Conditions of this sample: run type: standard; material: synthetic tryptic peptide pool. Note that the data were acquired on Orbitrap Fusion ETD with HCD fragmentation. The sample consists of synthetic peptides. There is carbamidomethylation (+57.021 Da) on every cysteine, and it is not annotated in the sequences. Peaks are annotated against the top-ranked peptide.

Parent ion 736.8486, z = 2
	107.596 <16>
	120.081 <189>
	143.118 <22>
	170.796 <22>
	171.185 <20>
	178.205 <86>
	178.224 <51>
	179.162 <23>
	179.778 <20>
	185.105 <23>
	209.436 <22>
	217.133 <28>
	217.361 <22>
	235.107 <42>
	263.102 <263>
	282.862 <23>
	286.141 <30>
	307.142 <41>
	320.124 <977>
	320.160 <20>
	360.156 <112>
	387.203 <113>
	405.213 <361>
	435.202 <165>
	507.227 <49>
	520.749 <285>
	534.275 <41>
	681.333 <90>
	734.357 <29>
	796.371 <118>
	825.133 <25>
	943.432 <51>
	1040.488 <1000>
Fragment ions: y2 at 307.142, y4 at 435.202, y5 at 534.275, y6 at 681.333, y7 at 796.371, y8 at 943.432, y9 at 1040.488, y9++ at 520.749, b2 at 263.102, b3 at 320.124, a2 at 235.107, int DGL at 286.141, int PFD at 360.156, int PFDF at 507.227, Imm-F at 120.081
Leading candidate: FDGLPFDFVGACK, 0.99
Molecular formula: C69H97N15O19S
Mass error: +1.4 ppm
Share of listed intensity explained: 79%
Cleavages seen: 9 of 12
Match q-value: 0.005
Order taken from the database: F1-D2, G10-A11, C12-K13